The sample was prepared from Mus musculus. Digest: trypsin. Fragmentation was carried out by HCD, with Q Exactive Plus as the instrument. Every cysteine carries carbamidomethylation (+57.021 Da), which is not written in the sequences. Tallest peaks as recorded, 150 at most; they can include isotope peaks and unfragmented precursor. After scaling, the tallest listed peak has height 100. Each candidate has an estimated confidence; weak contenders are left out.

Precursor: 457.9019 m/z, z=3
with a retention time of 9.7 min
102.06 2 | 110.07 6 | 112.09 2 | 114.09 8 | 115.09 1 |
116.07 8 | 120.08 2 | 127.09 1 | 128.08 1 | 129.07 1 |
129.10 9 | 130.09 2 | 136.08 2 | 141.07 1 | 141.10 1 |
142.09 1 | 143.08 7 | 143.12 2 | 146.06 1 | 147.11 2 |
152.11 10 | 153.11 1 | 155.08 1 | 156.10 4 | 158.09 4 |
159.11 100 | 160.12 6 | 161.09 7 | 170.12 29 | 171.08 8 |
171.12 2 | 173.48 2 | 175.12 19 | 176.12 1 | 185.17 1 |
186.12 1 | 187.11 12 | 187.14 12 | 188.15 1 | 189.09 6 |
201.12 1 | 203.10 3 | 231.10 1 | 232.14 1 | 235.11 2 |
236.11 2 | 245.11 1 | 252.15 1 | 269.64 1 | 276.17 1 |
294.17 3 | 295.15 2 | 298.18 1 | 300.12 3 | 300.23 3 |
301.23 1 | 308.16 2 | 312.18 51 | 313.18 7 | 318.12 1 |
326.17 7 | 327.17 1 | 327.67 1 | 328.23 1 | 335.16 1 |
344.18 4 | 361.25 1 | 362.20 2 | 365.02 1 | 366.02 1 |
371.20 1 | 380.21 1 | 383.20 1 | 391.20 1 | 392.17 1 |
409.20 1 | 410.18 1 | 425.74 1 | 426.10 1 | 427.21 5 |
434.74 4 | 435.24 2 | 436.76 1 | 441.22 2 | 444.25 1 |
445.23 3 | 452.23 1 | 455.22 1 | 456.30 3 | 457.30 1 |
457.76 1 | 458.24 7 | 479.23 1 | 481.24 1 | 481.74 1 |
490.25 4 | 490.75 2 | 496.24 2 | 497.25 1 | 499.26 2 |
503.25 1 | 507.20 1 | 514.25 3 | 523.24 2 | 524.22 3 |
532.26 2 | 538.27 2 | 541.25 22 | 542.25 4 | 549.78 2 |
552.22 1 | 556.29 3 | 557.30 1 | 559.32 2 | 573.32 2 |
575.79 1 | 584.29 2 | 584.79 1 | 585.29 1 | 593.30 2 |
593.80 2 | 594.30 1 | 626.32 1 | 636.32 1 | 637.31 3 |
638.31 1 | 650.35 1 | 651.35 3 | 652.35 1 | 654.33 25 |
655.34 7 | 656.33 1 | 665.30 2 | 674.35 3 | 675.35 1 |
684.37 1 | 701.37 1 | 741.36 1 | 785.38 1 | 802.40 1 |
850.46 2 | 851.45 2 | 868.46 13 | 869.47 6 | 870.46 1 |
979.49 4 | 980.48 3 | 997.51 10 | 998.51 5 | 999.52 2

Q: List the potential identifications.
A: SVSTEK(hib)INDHR 0.90

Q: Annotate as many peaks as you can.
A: y1 = 175.12 | y2 = 312.18 | y3 = 427.21 | y4 = 541.25 | y5 = 654.33 | y5^2 = 327.67 | y6 = 868.46 | y6^2 = 434.74 | y7 = 997.51 | y7^2 = 499.26 | y8^2 = 549.78 | y9^2 = 593.30 | b2 = 187.11 | y1-NH3 = 158.09 | y2-H2O = 294.17 | y2-NH3 = 295.15 | y3-NH3 = 410.18 | y4-H2O = 523.24 | y4-NH3 = 524.22 | y5-H2O = 636.32 | y5-NH3 = 637.31 | y6-H2O = 850.46 | y6-H2O^2 = 425.74 | y7-H2O^2 = 490.25 | y9-H2O^2 = 584.29 | a2 = 159.11 | precursor-NH3^3 = 452.23 | int. ST-CO = 161.09 | int. ST-H2O = 171.08 | int. ST = 189.09 | int. TE-CO = 203.10 | int. TE = 231.10 | int. K(hib)I-CO = 300.23 | int. EK(hib)-H2O = 326.17 | int. K(hib)I = 328.23 | int. EK(hib) = 344.18 | int. TEK(hib) = 445.23 | int. STEK(hib) = 532.26 | imm. E = 102.06 | imm. H = 110.07 | imm. R-NH3 = 112.09 | a2 M+1 = 160.12 | y1 M+1 = 176.12 | int. K(hib)I-CO M+1 = 301.23 | y2 M+1 = 313.18 | int. EK(hib)-H2O M+1 = 327.17 | y6^2 M+1 = 435.24 | y7-H2O^2 M+1 = 490.75 | y4 M+1 = 542.25 | y9-H2O^2 M+1 = 584.79 | y9-H2O^2 M+2 = 585.29 | y9^2 M+1 = 593.80 | y9^2 M+2 = 594.30 | y5-NH3 M+1 = 638.31 | y5 M+1 = 655.34 | y6 M+1 = 869.47 | y7 M+1 = 998.51 | y7 M+2 = 999.52